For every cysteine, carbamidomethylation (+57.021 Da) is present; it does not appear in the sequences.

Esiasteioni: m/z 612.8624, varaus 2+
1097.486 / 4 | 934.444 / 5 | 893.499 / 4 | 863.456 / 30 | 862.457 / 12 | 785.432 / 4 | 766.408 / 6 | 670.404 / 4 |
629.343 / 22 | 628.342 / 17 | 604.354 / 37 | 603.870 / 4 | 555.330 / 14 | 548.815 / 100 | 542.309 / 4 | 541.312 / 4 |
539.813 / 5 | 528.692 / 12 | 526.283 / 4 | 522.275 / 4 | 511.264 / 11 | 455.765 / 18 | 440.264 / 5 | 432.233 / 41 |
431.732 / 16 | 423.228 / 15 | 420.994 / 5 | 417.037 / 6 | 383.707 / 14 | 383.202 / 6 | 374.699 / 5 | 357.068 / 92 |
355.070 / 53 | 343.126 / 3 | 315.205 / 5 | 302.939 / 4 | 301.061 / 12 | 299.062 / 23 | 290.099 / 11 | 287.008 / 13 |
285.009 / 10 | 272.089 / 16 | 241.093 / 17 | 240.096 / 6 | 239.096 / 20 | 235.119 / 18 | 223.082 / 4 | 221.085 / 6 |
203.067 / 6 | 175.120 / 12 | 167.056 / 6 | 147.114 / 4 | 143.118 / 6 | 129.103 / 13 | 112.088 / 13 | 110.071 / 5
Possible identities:
1) AVLRDQARPAK, probable, 90%
Modifications: none | Precursor error: +0.3 ppm | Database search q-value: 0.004
Assigned peaks: 147.11 -> y1 +K, 315.21 -> y3 +PA, 670.40 -> y6 +QAR, 785.43 -> y7 +D, 555.33 -> b5, 455.77 -> b8^2 +QAR, 539.81 -> b10^2 +PA, 129.10 -> y1-18, 893.50 -> b8-17, 143.12 -> a2, 604.35 -> parent-17^2, 112.09 -> immonium R-17
Looks chimeric with: SDSAPHSTPAPR, charge 2, m/z 611.79; its peaks: 175.12 -> y1, 203.07 -> b2, 290.10 -> b3, 440.26 -> y4, 541.31 -> y5, 628.34 -> y6, 862.46 -> y8

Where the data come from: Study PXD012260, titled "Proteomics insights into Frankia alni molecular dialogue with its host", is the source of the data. The specimen is from Frankia alni ACN14a. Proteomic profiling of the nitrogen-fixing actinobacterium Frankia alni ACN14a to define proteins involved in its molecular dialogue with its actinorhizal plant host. Experimental condition: strain: ACN14a. The protease here was trypsin. Analysis was carried out on Q Exactive.